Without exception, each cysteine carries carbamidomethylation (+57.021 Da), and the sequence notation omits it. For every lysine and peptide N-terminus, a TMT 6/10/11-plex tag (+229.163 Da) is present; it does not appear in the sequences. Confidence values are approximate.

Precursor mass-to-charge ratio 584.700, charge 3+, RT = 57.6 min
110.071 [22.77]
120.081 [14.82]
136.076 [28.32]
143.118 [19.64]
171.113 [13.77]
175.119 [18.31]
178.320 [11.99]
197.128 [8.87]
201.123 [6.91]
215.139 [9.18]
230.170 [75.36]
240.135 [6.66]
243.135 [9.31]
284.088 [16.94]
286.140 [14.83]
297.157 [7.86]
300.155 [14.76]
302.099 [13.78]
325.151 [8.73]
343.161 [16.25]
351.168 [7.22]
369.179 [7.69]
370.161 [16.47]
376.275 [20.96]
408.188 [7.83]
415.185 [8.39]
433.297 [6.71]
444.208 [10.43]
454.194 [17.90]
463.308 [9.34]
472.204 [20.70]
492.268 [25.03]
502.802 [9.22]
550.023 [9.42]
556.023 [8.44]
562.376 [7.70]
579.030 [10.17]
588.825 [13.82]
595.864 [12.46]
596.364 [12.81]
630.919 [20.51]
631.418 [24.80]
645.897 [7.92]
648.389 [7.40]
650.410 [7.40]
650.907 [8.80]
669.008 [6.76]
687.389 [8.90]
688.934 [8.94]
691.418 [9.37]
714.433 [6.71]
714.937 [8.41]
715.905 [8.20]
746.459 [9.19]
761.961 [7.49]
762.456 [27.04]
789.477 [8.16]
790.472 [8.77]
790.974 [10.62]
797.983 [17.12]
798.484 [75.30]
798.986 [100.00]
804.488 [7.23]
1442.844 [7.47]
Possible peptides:
#1 FDVKIEVKS [90%]
Modifications: only the fixed ones
Chemical formula: C73[13C]12H141N14[15N]3O21
Calculated mass: 1751.0802 Da
Cleavages seen: 4 of 8
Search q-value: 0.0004
From protein: Sodium/potassium-transporting ATPase subunit beta-1 (ATP1B1, P05026)
Species: Homo sapiens
Order not fixed by the main ion series: F1-D2, V3-I5, K8-S9
Assigned peaks: Imm-F (120.08), tag ion (230.17), y2 (463.31), b2 (492.27), y3 (562.38), precursor-NH3³⁺ (579.03), b6²⁺ (595.86), b6²⁺ iso1 (596.36), y7²⁺ (630.92), y7²⁺ iso1 (631.42), y4 (691.42)

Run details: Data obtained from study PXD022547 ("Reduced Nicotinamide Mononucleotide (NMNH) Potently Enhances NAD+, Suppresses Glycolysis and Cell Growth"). The sample was obtained from Homo sapiens. Recorded for this sample: material: cultured cells. Proteins were digested with trypsin. The peptide ions were fragmented by HCD; the mass spectrometer was Orbitrap Fusion Lumos.